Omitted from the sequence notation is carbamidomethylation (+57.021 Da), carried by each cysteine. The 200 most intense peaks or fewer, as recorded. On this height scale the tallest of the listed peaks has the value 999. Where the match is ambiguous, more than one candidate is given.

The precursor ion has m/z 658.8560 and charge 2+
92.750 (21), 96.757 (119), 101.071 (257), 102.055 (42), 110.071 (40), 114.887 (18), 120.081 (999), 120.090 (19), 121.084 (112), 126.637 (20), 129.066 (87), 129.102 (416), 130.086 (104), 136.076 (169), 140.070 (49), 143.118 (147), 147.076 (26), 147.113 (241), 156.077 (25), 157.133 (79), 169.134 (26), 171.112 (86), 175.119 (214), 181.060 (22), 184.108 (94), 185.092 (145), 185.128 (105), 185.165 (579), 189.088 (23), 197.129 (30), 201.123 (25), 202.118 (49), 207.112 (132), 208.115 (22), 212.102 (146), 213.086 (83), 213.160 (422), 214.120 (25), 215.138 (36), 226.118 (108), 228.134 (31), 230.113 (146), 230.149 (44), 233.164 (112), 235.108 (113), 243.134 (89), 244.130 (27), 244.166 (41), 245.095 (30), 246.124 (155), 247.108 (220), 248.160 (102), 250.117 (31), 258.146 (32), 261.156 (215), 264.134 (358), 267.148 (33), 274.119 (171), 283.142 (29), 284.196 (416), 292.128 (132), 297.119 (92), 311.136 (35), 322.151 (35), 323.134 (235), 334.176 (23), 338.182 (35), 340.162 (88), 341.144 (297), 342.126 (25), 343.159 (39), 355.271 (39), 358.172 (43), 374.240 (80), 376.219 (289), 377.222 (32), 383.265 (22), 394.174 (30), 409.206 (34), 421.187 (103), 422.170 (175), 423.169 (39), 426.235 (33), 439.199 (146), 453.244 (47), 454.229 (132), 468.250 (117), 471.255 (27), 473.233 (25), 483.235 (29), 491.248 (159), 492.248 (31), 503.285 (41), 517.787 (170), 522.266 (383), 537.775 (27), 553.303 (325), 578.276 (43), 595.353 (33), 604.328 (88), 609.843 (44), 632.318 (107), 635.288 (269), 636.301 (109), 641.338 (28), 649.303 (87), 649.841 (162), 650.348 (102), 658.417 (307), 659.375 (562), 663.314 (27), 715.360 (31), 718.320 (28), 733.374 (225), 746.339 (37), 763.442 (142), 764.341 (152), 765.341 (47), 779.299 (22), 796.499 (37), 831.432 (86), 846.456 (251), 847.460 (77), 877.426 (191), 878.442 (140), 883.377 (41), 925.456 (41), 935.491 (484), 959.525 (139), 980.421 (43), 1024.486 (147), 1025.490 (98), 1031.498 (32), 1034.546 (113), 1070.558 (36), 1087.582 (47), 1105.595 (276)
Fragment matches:
* 147.113 = y1 +K
* 261.156 = y2 +N
* 374.240 = y3 +L
* 503.285 = y4 +E
* 604.328 = y5 +T
* 733.374 = y6 +E
* 846.456 = y7 +I
* 230.113 = b2 +QT
* 358.172 = b3 +Q
* 471.255 = b4 +L
* 129.102 = y1-H2O
* 130.086 = y1-NH3
* 244.130 = y2-NH3
* 715.360 = y6-H2O
* 212.102 = b2-H2O
* 213.086 = b2-NH3
* 340.162 = b3-H2O
* 341.144 = b3-NH3
* 453.244 = b4-H2O
* 454.229 = b4-NH3
* 925.456 = b8-H2O
* 101.071 = a1
* 202.118 = a2
* 102.055 = E immonium
* 847.460 = y7 M+1
Best hit: QTQLIETELNK [99%]
Mods: none
Chemical formula: C56H97N15O21
Theoretical neutral mass: 1315.6983 Da
Precursor mass error: -0.7 ppm
Share of listed intensity explained: 20%
Bond coverage: 9 of 10
Likely interfering peptide: VIAVGDKIPSYR (2+, m/z 659.38): y1 175.119, b2 213.160, b3 284.196, y2 338.182, b4 383.265, y4 522.266, y6 763.442, y8 935.491, y10 1105.595

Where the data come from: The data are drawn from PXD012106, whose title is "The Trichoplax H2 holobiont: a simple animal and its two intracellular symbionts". The sample is from Trichoplax sp. H2. The digestion used trypsin. The instrument was Q Exactive, and the fragmentation method was HCD.